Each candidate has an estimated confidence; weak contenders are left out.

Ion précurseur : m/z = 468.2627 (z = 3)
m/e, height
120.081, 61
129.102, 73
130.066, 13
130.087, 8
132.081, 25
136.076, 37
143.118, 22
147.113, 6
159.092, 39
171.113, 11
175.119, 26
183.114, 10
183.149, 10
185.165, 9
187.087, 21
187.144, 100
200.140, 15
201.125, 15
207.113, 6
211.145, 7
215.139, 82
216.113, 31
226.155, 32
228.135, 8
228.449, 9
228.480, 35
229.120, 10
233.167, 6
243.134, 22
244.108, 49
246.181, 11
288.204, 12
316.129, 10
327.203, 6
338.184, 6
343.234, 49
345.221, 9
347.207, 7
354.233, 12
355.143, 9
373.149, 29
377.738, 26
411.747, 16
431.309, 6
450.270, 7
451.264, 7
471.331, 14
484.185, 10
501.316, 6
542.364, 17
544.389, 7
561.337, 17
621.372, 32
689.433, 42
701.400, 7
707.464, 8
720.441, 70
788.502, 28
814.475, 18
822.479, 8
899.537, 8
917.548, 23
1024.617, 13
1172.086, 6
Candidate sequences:
1. LEGWEVFAKPKV - confident
Mods: none | Molecular formula: C68H103N15O17 | Theoretical neutral mass: 1401.7656 Da | Error: +0.5 ppm | Matched intensity: 34% | Bond coverage: 8 of 11 | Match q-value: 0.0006 | Protein match: NADH dehydrogenase [ubiquinone] 1 alpha subcomplex subunit 11 (NDUFA11, Q86Y39) | Species: Homo sapiens | Residues whose order the peaks leave open: L1-E2, G3-W4, K11-V12
Matched peaks: {"120.08": "imm. F", "159.09": "imm. W", "215.14": "a2", "243.13": "b2", "246.18": "y2", "343.23": "y3", "345.22": "y6²⁺", "347.21": "FAK internal", "355.14": "EGW-H2O internal", "373.15": "EGW internal", "450.27": "y8-H2O²⁺", "471.33": "y4", "542.36": "y5", "689.43": "y6", "788.50": "y7", "899.54": "y8-H2O", "917.55": "y8"}

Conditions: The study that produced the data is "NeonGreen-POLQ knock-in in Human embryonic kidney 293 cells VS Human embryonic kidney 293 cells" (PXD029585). In terms of species, the sample is from Homo sapiens. Experimental condition: strain: HEK-293T; material: nuclear extract; extract: mNeonGreen-Trap immunoprecipitation. The proteins had been digested by trypsin. MS/MS on Orbitrap Exploris 480, fragmentation by HCD.